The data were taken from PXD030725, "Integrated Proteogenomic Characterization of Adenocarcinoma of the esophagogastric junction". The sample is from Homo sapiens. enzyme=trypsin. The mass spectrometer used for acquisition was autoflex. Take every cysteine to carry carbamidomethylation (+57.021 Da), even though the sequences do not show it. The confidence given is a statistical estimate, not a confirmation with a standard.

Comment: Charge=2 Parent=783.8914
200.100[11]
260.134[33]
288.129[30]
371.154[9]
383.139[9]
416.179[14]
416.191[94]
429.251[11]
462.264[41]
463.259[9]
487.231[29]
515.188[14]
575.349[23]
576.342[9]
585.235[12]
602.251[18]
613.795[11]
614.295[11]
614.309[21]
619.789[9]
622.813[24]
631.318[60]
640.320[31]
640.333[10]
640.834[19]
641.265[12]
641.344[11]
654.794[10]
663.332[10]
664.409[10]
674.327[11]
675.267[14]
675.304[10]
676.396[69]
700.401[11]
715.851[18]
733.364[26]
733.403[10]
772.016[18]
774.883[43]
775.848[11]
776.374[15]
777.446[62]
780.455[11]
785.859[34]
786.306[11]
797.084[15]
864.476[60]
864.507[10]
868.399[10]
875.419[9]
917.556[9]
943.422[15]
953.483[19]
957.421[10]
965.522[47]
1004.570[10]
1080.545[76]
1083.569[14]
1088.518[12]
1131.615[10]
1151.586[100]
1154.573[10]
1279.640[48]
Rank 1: TWQADTSTTLSSIR 99%
Calculated monoisotopic mass: 1565.7686 Da | Error: -0.2 ppm | Cleavages seen: 10 of 13 | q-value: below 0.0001 | Protein: Protein mono-ADP-ribosyltransferase PARP14 (PARP14, Q460N5) | Precursor neutral mass: 1565.768 Da
Annotation:
m/z 288.129: b2
m/z 416.179: internal QADT
m/z 416.191: b3
m/z 462.264: y4
m/z 487.231: b4
m/z 575.349: y5
m/z 585.235: b5-NH3
m/z 602.251: b5
m/z 631.318: y12-H2O²⁺
m/z 640.333: y12²⁺
m/z 676.396: y6
m/z 733.364: y13²⁺
m/z 774.883: prec-H2O²⁺
m/z 777.446: y7
m/z 864.476: y8
m/z 965.522: y9
m/z 1080.545: y10
m/z 1151.586: y11
m/z 1279.640: y12